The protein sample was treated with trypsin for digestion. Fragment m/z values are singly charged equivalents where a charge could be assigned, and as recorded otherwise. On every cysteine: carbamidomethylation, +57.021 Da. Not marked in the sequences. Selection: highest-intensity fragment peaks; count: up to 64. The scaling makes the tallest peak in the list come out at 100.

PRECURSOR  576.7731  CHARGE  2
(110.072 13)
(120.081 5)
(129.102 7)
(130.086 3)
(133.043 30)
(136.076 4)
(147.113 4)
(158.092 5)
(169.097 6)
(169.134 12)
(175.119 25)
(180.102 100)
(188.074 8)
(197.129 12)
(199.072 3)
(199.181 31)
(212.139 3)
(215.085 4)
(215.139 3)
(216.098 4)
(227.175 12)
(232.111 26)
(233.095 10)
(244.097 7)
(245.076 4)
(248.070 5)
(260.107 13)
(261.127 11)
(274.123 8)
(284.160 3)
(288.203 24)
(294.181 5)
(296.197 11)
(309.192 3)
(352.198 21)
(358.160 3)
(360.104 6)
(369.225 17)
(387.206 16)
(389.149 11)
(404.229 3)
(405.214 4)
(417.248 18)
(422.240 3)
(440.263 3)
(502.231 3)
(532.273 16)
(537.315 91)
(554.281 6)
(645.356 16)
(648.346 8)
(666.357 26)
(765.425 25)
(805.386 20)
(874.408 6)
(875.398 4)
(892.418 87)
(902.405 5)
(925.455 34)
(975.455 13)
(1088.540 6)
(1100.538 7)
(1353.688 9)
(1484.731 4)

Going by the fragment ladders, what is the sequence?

The neutral mass of the precursor (m/z 576.7731, 2+) is 1151.532 Da.

y series (read from the C-terminus; start 19.018, water plus a proton):
y1 175.119: +156.101 = R
y2 288.203: +113.084 = L/I
y3 417.248: +129.045 = E
y4 532.273: +115.025 = D
y5 645.356: +113.083 = L/I
y6 805.386: +160.030 = C(+57.02)
y7 892.418: +87.032 = S
Beyond the last y ion, up to the whole peptide (MH+): 260.12 = a gap that could be L/I + M(+15.99), or P + Y

That gives [gap 260.12]SCLDELR; these steps do not settle the rest. Any L could be I.

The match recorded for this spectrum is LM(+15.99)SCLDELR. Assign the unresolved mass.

260.12: LM(+15.99), 260.119 by calculation
Total: 1151.531 Da calculated, 1151.532 Da from the precursor.

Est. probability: 99%
Peak assignments: C(cam) immonium (133.043); y1-NH3 (158.092); y1 (175.119); b2-CH4SO (197.129); b2 (261.127); b3-CH4SO (284.160); y2 (288.203); internal-LDE (358.160); internal-CLD (389.149); y3 (417.248); y4 (532.273); y5 (645.356); y6 (805.386); y7-H2O (874.408); y7-NH3 (875.398); y7 (892.418); y8-CH4SO (975.455)